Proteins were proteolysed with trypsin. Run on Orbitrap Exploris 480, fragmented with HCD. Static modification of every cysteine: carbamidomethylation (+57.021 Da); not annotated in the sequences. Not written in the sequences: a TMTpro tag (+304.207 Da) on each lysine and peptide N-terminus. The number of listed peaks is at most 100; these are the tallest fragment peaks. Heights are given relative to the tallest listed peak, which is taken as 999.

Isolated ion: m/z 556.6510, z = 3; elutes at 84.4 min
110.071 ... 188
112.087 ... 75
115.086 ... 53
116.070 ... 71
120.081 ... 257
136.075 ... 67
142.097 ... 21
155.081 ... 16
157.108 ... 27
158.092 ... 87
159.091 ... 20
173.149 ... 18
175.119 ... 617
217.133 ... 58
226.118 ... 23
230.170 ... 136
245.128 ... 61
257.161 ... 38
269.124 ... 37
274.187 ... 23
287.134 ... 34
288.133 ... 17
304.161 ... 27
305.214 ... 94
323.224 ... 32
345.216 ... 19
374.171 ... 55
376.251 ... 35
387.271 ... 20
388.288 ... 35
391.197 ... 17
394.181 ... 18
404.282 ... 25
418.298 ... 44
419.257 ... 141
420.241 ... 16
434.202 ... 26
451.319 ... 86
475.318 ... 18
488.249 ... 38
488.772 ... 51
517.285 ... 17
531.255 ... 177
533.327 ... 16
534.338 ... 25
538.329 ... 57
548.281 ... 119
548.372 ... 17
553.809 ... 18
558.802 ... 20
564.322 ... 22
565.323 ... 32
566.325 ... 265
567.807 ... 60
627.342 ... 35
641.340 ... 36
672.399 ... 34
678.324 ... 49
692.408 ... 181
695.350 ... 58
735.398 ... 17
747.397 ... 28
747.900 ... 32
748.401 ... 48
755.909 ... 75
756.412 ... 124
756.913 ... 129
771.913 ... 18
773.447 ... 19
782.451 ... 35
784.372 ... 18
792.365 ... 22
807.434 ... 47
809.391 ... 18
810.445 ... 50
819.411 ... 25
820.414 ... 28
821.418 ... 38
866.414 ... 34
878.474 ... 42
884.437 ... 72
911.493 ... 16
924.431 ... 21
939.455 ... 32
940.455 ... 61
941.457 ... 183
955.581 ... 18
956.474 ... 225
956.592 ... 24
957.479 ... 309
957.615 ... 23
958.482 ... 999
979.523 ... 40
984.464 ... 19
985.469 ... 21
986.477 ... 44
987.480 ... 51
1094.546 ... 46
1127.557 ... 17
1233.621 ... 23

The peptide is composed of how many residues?
12 amino acid residues.

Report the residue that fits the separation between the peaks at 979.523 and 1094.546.
Observed difference: 115.023. Matching residue: aspartate (D). Residue mass: 115.027.

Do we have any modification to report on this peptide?
The answer is no.

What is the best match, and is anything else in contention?
1) LRDTADGTFLVR, probability 0.99

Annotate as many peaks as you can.
Imm-R-NH3	112.087
Imm-F	120.081
y1-H2O	157.108
y1-NH3	158.092
y1	175.119
y2-NH3	257.161
y2	274.187
cleaved tag	305.214
b3++	345.216
y3	387.271
b1	418.298
b6++	488.772
b7++	517.285
y4	534.338
b8-H2O++	558.802
b8++	567.807
b9++	641.340
b3-NH3	672.399
y6	692.408
b4-NH3	773.447
y7	807.434
y8	878.474
y9	979.523
y10	1094.546
y11-NH3	1233.621

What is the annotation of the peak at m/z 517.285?
Ion: b7++. m/z: 517.285. Corresponds to the first 7 residues (LRDTADG), charge 2+.

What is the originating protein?
Phosphatidylinositol 3-kinase regulatory subunit alpha (PIK3R1, P27986), residues 347 to 358.

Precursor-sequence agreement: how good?
We calculate m/z 556.6515, so the error is -0.9 ppm.